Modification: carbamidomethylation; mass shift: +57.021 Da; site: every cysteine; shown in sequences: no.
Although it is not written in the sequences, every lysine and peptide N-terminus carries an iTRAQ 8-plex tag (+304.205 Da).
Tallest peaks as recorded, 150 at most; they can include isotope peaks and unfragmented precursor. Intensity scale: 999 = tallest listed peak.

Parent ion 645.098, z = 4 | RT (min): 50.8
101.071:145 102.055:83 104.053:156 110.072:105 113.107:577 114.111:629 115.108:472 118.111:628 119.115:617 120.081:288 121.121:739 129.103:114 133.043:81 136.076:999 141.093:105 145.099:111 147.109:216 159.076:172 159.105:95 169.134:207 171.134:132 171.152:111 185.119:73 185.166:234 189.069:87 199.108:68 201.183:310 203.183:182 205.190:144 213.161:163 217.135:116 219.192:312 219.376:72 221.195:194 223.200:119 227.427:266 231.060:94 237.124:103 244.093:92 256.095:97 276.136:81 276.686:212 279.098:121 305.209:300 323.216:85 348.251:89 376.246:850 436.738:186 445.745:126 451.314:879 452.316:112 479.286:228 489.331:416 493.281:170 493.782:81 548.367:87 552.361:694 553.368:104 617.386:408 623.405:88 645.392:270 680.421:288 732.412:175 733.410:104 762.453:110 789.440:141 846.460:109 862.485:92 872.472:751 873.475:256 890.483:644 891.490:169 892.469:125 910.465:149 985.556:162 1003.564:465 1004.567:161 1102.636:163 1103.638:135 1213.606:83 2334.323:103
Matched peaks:
Q immonium 101.07
M immonium 104.05
tag reporter 113.11
tag reporter 114.11
tag reporter 115.11
tag reporter 118.11
tag reporter 119.12
tag reporter 121.12
Y immonium 136.08
GT internal 159.08
MG internal 189.07
DD internal 231.06
QD internal 244.09
y2^2 276.69
YD internal 279.10
tag ion 305.21
a1 348.25
b1 376.25
y1 451.31
y1 iso1 452.32
b2 489.33
y2 552.36
y2 iso1 553.37
b3 617.39
y3 623.41
y4 680.42
b4 732.41
b4 iso1 733.41
b5 789.44
a6 862.49
b6-18 872.47
b6-18 iso1 873.48
b6 890.48
b6 iso1 891.49
y6-18 892.47
y6 910.47
b7-18 985.56
b7 1003.56
b7 iso1 1004.57
b8 1102.64
b8 iso1 1103.64
y9-18 1213.61
Hits:
1. AIQDGTIVLMGTYDDGATK: 99%
PTMs: only the fixed ones | Chemical formula: C98[13C]14H185N27[15N]2O37S | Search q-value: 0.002 | Observed mass: 2576.363 Da

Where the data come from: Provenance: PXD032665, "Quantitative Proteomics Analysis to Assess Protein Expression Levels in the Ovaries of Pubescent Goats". Species of origin: Capra hircus. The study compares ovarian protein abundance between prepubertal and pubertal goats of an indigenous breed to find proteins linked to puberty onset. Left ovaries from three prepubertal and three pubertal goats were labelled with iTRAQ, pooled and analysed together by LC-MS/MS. Conditions of this sample: strain: Anhui white goat; material: ovary; itraq mix: prepubertal and pubertal ovaries. Cleavage enzyme: trypsin. The mass spectrometer used for acquisition was Q Exactive HF.